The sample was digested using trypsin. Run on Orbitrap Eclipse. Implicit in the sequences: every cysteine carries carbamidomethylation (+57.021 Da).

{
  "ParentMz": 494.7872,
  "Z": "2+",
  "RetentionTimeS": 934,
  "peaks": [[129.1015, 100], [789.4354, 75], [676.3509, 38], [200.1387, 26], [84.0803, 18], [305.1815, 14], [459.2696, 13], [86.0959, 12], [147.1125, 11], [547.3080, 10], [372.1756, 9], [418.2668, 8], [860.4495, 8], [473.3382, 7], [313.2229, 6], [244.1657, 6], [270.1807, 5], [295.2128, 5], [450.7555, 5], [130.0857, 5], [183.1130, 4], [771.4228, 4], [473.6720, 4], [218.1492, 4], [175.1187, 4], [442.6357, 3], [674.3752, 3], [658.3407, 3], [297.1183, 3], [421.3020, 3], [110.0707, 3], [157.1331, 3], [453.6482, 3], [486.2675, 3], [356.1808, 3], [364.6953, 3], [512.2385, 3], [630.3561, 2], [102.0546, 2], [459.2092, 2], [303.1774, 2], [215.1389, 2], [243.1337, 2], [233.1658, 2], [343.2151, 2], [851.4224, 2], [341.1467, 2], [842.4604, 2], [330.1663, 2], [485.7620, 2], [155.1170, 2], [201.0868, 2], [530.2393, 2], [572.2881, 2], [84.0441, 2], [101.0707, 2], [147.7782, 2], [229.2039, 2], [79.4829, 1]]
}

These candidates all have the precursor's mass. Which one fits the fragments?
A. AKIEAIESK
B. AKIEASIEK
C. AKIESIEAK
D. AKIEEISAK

D
Matched b and y ions stand at 8 for A, 8 for B, 10 for C and 12 for D.

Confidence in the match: 99%
Explained peaks: 84.0441: E-H2O immonium | 84.0803: K-NH3 immonium | 86.0959: L/I immonium | 102.0546: E immonium | 129.1015: y1-H2O | 130.0857: y1-NH3 | 147.1125: y1 | 183.1130: b2-NH3 | 200.1387: b2 | 215.1389: internal IE-CO | 218.1492: y2 | 243.1337: internal IE | 295.2128: b3-H2O | 305.1815: y3 | 313.2229: b3 | 330.1663: y6-NH3 2+ | 372.1756: internal IEE | 418.2668: y4 | 450.7555: y8-NH3 2+ | 459.2092: internal EEIS | 459.2696: y8 2+ | 547.3080: y5 | 658.3407: y6-H2O | 676.3509: y6 | 771.4228: b7 | 789.4354: y7 | 842.4604: b8